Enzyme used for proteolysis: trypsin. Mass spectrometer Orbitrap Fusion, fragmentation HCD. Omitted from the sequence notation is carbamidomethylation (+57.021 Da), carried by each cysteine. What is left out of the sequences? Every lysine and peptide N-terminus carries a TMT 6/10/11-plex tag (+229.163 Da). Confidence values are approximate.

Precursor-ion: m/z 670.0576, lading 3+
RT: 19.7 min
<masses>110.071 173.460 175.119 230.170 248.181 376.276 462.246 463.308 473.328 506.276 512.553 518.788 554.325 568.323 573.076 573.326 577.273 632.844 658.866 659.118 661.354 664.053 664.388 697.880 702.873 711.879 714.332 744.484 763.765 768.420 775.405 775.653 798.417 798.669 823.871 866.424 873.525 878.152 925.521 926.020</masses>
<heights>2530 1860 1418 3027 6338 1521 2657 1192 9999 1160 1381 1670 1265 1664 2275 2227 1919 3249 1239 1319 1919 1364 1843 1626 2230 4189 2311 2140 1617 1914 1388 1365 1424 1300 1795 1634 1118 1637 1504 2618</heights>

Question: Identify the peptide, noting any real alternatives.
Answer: MKGTCVEGTIPK
Match confidence: high, 99%
Next best: -

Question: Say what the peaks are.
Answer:
* 473.328 = y2
* 711.879 = b9(2+)
* 632.844 = b7(2+)
* 230.170 = cleaved tag
* 702.873 = b9-18(2+)
* 744.484 = y5
* 661.354 = b8(2+)
* 768.420 = b10(2+)
* 664.388 = precursor-17(3+)
* 518.788 = b5(2+)
* 568.323 = b6(2+)
* 376.276 = y1
* 664.053 = precursor-18(3+)
* 873.525 = y6

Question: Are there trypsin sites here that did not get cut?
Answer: The sequence shows 1: after K2.

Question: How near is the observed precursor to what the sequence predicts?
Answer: The calculated value is m/z 670.0561, and the resulting error is +2.2 ppm.

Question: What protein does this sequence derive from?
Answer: Ubiquitin carboxyl-terminal hydrolase 7 (USP7, Q93009), residues 311 to 322.